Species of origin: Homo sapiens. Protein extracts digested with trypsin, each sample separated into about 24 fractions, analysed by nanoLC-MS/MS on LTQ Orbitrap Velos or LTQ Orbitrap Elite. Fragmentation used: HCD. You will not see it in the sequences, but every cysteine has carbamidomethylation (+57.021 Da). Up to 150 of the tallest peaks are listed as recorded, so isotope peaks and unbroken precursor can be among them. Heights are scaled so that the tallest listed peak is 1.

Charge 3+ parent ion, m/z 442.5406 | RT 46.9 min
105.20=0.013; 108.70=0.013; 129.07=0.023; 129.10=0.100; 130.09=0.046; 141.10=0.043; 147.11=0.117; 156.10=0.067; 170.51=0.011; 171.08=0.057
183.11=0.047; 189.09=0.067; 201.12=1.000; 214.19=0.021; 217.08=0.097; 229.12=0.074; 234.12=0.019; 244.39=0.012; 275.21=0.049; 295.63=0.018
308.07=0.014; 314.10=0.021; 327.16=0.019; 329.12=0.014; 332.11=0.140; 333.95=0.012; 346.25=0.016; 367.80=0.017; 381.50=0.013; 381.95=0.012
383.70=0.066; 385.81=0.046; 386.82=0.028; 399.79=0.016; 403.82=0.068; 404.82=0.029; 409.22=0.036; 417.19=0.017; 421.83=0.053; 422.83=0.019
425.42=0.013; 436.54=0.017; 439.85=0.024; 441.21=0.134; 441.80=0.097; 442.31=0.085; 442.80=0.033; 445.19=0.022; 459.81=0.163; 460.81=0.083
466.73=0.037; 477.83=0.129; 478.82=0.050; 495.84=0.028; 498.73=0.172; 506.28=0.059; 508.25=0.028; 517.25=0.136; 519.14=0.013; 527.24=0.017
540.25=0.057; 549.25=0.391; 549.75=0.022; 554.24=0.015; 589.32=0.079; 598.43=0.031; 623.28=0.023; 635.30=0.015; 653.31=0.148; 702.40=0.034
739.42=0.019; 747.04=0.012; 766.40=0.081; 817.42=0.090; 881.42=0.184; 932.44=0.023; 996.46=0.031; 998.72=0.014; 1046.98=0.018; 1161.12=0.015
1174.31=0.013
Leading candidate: DITDDIM[Oxidation]CAKK
Estimated confidence: secure
Not ruled out: n/a
Modified residues: oxidation on M7; Molecular formula: C53H92N14O21S2; Theoretical neutral mass: 1324.6003 Da; Mass error: -0.2 ppm; Organism: Homo sapiens; Neutral mass: 1324.600 Da; Residues whose order the peaks leave open: D1-I2
Matched peaks: 201.12: a2, 549.25: y9²⁺, 881.42: y7, 498.73: y8²⁺, 653.31: y5, 332.11: int(TDD), 517.25: y9-CH4SO²⁺, 147.11: y1, 129.10: y1-H2O, 217.08: int(TD), 817.42: y7-CH4SO, 766.40: y6, 589.32: y5-CH4SO, 229.12: b2, 189.09: int(TD-CO), 383.70: y6²⁺, 506.28: y4, 540.25: y9-H2O²⁺, 275.21: y2, 130.09: y1-NH3, 466.73: y8-CH4SO²⁺, 702.40: y6-CH4SO, 996.46: y8, 314.10: int(TDD-H2O), 327.16: y5²⁺, 436.54: p-H2O³⁺, 346.25: y3, 308.07: int(M[Oxidation]C)